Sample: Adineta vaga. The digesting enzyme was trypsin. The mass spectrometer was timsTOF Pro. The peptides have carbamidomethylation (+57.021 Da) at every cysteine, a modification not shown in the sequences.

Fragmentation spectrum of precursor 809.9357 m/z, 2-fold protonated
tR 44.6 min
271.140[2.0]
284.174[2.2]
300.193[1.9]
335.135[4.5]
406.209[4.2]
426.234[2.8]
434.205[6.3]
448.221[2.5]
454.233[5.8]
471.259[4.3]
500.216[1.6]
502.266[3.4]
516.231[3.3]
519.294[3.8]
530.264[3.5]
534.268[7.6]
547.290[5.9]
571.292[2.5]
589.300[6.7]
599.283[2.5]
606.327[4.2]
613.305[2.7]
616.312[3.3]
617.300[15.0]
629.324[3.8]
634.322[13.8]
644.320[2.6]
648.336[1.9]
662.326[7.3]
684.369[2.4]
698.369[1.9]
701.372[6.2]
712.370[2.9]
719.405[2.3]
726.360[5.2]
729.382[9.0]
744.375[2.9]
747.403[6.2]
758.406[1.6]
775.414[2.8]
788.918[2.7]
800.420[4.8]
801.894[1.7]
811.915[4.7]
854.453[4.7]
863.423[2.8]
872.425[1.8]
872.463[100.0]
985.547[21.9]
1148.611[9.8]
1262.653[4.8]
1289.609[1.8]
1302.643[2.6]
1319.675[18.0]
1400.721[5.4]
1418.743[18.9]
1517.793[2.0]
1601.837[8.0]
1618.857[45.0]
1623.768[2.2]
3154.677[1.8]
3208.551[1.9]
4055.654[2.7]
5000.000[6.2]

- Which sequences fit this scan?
  - TVVGNYIPIQSYHK (confident, 99%)

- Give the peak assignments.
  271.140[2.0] internal-VGN
284.174[2.2] y(2)
300.193[1.9] b(3)
335.135[4.5] internal-GNY
406.209[4.2] unassigned
426.234[2.8] internal-PIQS
434.205[6.3] internal-VGNY
448.221[2.5] internal-GNYI
454.233[5.8] b(5)-NH3
471.259[4.3] b(5)
500.216[1.6] unassigned
502.266[3.4] unassigned
516.231[3.3] unassigned
519.294[3.8] unassigned
530.264[3.5] unassigned
534.268[7.6] y(4)
547.290[5.9] unassigned
571.292[2.5] unassigned
589.300[6.7] internal-PIQSY
599.283[2.5] unassigned
606.327[4.2] a(6)
613.305[2.7] unassigned
616.312[3.3] b(6)-H2O
617.300[15.0] b(6)-NH3
629.324[3.8] unassigned
634.322[13.8] b(6)
644.320[2.6] y(5)-H2O
648.336[1.9] unassigned
662.326[7.3] y(5)
684.369[2.4] unassigned
698.369[1.9] unassigned
701.372[6.2] unassigned
712.370[2.9] unassigned
719.405[2.3] a(7)
726.360[5.2] internal-PIQSYH
729.382[9.0] unassigned
744.375[2.9] unassigned
747.403[6.2] b(7)
758.406[1.6] unassigned
775.414[2.8] y(6)
788.918[2.7] unassigned
800.420[4.8] unassigned
801.894[1.7] unassigned
811.915[4.7] unassigned
854.453[4.7] y(7)-H2O
863.423[2.8] unassigned
872.425[1.8] unassigned
872.463[100.0] y(7)
985.547[21.9] y(8)
1148.611[9.8] y(9)
1262.653[4.8] y(10)
1289.609[1.8] unassigned
1302.643[2.6] y(11)-NH3
1319.675[18.0] y(11)
1400.721[5.4] y(12)-H2O
1418.743[18.9] y(12)
1517.793[2.0] unassigned
1601.837[8.0] unassigned
1618.857[45.0] precursor
1623.768[2.2] unassigned
3154.677[1.8] unassigned
3208.551[1.9] unassigned
4055.654[2.7] unassigned
5000.000[6.2] unassigned

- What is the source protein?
  RRM domain-containing protein (EDS130_LOCUS175, A0A813ME84, Adineta ricciae), residues 507 to 520; number of other genes with the same peptide: 2.